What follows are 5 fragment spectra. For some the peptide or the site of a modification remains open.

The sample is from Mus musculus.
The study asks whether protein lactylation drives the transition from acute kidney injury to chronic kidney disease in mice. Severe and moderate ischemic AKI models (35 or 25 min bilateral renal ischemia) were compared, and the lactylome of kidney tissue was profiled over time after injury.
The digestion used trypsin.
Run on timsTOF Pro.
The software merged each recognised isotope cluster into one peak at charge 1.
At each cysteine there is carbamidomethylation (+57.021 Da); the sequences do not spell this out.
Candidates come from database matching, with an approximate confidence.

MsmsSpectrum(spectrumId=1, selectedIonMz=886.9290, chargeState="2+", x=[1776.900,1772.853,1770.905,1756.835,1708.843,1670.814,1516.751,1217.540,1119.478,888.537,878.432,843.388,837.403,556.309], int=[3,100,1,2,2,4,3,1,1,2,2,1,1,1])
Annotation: b6 at 556.309 | y14(2+) at 837.403 | y6 at 843.388 | prec-NH3(2+) at 878.432 | y9 at 1217.540 | prec at 1772.853
Peptide: VAASNIVQM(ox)K(hib)DDHDK
Probability correct: 35%
Other contenders: other - 65%

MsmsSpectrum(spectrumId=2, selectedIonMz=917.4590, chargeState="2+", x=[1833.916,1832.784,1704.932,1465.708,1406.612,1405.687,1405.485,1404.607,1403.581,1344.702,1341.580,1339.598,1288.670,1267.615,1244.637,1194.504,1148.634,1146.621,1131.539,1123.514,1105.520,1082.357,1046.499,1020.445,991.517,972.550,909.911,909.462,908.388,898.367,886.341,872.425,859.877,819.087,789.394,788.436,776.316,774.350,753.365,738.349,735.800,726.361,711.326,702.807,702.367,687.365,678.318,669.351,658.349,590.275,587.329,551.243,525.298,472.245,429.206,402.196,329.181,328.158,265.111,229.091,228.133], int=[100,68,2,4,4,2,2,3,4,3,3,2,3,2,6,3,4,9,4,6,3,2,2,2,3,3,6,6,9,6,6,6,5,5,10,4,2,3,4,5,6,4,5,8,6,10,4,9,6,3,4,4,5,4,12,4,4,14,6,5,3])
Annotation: b2 at 228.133 | b3 at 329.181 | y4 at 587.329 | b6 at 590.275 | y5 at 702.367 | y13(2+) at 753.365 | y6 at 789.394 | y9 at 1131.539 | y10 at 1244.637
Peptide: NLTSSSLNDISDKPEK(hib)
Probability correct: 30%
Other contenders: NLTSSSLNDISDK(hib)PEK - 10%; other - 60%
Too few site-determining ions to place the modification firmly.

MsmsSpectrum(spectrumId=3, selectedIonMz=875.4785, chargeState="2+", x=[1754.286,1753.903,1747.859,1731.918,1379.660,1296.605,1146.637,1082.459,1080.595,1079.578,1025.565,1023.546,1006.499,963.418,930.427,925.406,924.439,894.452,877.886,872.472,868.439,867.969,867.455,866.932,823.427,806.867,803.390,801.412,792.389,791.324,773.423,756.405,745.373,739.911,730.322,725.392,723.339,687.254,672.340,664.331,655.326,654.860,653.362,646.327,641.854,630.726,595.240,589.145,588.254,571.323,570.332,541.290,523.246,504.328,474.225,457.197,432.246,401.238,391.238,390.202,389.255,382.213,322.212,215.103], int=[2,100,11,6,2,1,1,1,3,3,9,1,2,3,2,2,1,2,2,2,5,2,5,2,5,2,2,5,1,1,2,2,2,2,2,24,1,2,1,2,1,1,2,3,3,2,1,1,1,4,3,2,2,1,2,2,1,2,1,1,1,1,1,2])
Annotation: b3-H2O at 382.213 | b5 at 570.332 | b6-H2O at 653.362 | y7 at 725.392 | y15(2+) at 739.911 | b9-H2O at 894.452 | b10 at 1025.565 | y11 at 1079.578
Peptide: K(hib)GQGLTGPSLPPGTPTR
Probability correct: 40%
Other contenders: other - 60%

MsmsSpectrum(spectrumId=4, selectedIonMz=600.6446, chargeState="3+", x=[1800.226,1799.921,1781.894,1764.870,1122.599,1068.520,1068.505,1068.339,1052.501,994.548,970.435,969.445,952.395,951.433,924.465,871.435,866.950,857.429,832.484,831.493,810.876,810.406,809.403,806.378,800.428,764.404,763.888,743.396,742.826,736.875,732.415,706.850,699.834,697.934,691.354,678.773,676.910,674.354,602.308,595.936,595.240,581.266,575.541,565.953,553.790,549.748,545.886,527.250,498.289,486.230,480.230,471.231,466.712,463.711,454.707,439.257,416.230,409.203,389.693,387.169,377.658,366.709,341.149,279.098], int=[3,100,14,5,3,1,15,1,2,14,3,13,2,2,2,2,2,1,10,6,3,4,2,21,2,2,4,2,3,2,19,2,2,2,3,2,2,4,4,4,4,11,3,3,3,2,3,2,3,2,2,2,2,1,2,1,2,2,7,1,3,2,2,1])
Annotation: y5(2+) at 366.709 | b5 at 581.266 | y10(2+) at 674.354 | y5 at 732.415 | b7 at 806.378 | y6 at 831.493 | b8-H2O at 951.433 | b8 at 969.445 | y7 at 994.548 | b9 at 1068.505 | y8 at 1122.599 | prec at 1799.921
Peptide: DSLHQPQYVEK(hib)LEK
Probability correct: 35%
Other contenders: other - 65%

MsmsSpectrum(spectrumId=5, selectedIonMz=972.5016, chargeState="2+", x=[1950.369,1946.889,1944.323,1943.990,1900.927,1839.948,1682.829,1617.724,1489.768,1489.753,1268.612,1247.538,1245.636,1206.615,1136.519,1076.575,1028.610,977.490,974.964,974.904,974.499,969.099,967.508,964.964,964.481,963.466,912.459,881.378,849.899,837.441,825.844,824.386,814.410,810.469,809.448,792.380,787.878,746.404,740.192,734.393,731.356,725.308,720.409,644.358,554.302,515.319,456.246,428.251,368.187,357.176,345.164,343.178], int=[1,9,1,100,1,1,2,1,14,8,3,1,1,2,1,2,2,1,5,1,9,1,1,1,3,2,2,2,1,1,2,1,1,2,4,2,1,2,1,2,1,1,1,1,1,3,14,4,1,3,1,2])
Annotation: a5 at 428.251 | b5 at 456.246 | y4 at 515.319 | y5 at 644.358 | b10 at 967.508 | y8 at 977.490 | y9 at 1076.575 | prec at 1943.990
Peptide: VGDAIPSVEVFEGEPGKK(hib)
Probability correct: 35%
Other contenders: other - 65%